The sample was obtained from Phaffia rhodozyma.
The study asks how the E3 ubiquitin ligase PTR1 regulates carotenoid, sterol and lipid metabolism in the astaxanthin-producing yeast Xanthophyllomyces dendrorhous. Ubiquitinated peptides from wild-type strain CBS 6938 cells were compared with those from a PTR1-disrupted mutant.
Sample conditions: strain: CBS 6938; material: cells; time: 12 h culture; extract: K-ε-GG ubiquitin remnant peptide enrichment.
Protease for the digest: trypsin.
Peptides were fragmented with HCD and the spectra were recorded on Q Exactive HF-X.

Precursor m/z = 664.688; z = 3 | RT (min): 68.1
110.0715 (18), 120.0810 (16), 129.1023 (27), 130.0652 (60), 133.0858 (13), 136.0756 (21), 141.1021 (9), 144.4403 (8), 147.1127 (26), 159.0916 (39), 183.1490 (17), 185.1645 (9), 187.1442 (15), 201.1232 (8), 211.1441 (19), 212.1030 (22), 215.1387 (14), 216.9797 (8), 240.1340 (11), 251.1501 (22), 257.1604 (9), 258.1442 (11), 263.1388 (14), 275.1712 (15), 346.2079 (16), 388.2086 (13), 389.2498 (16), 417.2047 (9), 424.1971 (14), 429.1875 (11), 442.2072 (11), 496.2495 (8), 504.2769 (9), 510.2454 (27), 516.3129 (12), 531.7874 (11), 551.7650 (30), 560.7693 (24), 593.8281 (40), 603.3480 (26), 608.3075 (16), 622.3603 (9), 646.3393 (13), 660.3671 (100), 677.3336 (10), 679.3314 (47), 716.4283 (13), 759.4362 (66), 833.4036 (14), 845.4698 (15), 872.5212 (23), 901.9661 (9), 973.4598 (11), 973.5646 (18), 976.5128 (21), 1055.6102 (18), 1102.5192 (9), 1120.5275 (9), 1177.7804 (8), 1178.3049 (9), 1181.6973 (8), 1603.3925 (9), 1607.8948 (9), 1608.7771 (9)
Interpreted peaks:
* 147.1127 = y1 +K
* 275.1712 = y2 +Q
* 346.2079 = y3 +A
* 516.3129 = y5 +GL
* 603.3480 = y6 +S
* 660.3671 = y7 +G
* 759.4362 = y8 +V
* 872.5212 = y9 +L
* 973.5646 = y10 +T
* 251.1501 = b2 +LH
* 388.2086 = b3 +H
* 679.3314 = b5 +YQ
* 833.4036 = b7 +PG
* 417.2047 = b7^2
* 510.2454 = b8^2 +W
* 1120.5275 = b9 +T
* 560.7693 = b9^2
* 129.1023 = y1-H2O
* 257.1604 = y2-H2O
* 258.1442 = y2-NH3
* 1102.5192 = b9-H2O
* 551.7650 = b9-H2O^2
* 608.3075 = b10-H2O^2
* 187.1442 = TL-CO internal
* 215.1387 = TL internal
* 429.1875 = HYQ internal
* 442.2072 = PGWT internal
* 110.0715 = imm. H
* 136.0756 = imm. Y
* 159.0916 = imm. W
Peptide call: LHHYQPGWTLVGSGLAQK
Confidence: 0.99
Modified residues: none; Formula: C92H138N26O24; Calculated monoisotopic mass: 1991.0377 Da; Backbone bonds with an ion: 13 of 17; From protein: Sulfide:quinone oxidoreductase, mitochondrial (A0A0F7SFF2); Position in protein: 65-82; Neutral mass: 1991.042 Da